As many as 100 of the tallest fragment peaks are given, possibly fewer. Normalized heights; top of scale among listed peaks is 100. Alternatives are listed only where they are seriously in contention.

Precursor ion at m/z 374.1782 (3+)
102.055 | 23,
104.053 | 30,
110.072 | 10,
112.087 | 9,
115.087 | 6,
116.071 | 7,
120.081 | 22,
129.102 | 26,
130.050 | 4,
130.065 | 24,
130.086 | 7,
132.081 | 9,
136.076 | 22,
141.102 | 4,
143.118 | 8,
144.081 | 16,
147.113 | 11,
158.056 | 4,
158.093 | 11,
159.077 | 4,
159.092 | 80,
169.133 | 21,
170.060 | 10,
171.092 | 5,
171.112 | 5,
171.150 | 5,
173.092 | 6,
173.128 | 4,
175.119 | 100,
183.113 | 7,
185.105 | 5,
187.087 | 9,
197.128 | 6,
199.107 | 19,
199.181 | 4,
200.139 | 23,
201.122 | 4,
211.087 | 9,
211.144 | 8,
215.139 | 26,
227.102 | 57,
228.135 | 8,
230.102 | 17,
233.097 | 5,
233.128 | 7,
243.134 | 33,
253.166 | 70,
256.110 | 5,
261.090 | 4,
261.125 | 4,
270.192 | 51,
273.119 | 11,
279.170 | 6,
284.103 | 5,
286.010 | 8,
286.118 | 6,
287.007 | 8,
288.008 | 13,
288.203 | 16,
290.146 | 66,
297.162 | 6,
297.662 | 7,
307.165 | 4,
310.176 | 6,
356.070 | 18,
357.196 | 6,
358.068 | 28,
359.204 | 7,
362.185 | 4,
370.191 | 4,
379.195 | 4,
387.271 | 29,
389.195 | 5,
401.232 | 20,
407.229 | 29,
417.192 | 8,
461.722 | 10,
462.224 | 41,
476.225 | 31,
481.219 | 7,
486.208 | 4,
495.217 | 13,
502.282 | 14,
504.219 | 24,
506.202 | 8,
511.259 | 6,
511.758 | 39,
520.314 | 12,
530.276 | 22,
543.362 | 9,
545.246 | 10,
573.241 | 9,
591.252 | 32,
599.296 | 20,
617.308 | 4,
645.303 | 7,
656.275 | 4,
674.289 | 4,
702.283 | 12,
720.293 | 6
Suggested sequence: LRMES[Formyl]WDR
Reliability: 80%
Neutral mass: 1119.513 Da
Peaks accounted for: 175.119 is y1, 290.146 is y2, 476.225 is y3, 591.252 is y4, 720.293 is y5, 504.219 is y7 2+, 270.192 is b2, 401.232 is b3, 201.122 is b3 2+, 530.276 is b4, 645.303 is b5, 158.093 is y1-NH3, 273.119 is y2-NH3, 230.102 is y3-NH3 2+, 573.241 is y4-H2O, 702.283 is y5-H2O, 495.217 is y7-H2O 2+, 253.166 is b2-NH3, 502.282 is a4, 617.308 is a5, 417.192 is internal-RME, 102.055 is imm. E, 104.053 is imm. M, 112.087 is imm. R-NH3, 159.092 is imm. W

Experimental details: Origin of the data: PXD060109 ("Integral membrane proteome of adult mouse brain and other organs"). Sample from Mus musculus. Peptides were generated by digestion with trypsin.